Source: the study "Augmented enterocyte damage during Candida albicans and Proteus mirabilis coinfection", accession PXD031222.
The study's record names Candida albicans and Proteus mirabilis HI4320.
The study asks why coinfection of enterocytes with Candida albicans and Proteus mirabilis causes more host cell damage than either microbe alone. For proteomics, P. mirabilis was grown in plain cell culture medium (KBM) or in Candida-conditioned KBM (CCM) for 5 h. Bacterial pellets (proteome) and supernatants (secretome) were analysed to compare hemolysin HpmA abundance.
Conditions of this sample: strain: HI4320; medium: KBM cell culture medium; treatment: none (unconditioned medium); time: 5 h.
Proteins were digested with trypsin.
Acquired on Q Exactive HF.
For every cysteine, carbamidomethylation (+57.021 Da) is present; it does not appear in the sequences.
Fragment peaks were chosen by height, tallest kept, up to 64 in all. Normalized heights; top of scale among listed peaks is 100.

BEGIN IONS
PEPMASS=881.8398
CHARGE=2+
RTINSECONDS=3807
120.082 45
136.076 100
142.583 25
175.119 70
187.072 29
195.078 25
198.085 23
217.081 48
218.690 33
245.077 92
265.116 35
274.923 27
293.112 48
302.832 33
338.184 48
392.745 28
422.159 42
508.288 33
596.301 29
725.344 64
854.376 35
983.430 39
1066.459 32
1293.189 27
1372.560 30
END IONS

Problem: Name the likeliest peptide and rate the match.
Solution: DEMGEAM(+15.99)EEGCGIYR (0.90); or DEM(+15.99)GEAMEEGCGIYR (0.10)
These differ only in where the modification sits.

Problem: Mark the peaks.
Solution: 136.076 -> immonium Y, 245.077 -> b2, 175.119 -> y1, 725.344 -> y6, 338.184 -> y2, 217.081 -> a2, 983.430 -> y8, 854.376 -> y7, 508.288 -> y4, 1066.459 -> y9-CH4SO, 187.072 -> int. GE

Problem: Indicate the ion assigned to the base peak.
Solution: m/z: 136.076 | Ion: immonium Y | Description: the immonium ion of tyrosine